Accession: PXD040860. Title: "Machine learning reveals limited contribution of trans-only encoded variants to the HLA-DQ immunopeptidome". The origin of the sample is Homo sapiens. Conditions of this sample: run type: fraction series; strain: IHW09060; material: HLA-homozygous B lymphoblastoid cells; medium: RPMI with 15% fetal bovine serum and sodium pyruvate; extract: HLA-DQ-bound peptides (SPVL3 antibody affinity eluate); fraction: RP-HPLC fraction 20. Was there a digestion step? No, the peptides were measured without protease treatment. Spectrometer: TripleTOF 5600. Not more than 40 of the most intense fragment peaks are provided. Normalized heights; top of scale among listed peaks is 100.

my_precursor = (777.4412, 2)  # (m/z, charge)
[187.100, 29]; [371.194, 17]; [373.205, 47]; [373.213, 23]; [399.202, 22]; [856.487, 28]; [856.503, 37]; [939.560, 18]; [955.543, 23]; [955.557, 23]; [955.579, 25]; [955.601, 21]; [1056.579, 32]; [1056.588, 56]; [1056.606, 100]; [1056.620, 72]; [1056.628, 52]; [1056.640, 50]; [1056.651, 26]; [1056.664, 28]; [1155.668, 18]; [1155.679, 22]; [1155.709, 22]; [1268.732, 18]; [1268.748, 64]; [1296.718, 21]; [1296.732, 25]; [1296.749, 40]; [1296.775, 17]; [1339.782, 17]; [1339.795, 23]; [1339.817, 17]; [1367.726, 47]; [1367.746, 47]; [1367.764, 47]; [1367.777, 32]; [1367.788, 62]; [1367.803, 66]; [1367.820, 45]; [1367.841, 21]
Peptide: VGQNVTVTERVLAPA
Chance of being right: 0.90
PTMs: none | Theoretical neutral mass: 1552.8573 Da | Precursor error: +6.8 ppm | Share of listed intensity explained: 21% | Bond coverage: 6 of 14 | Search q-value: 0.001 | Taxon: Homo sapiens | Order not shown by the fragments: V1-N4, T8-L12, P14-A15
Identified fragments:
- y8, 856.487
- y9, 955.557
- y10, 1056.606
- y11, 1155.668
- b4, 399.202
- b12, 1296.732
- b13, 1367.764
- a12, 1268.732
- a13, 1339.782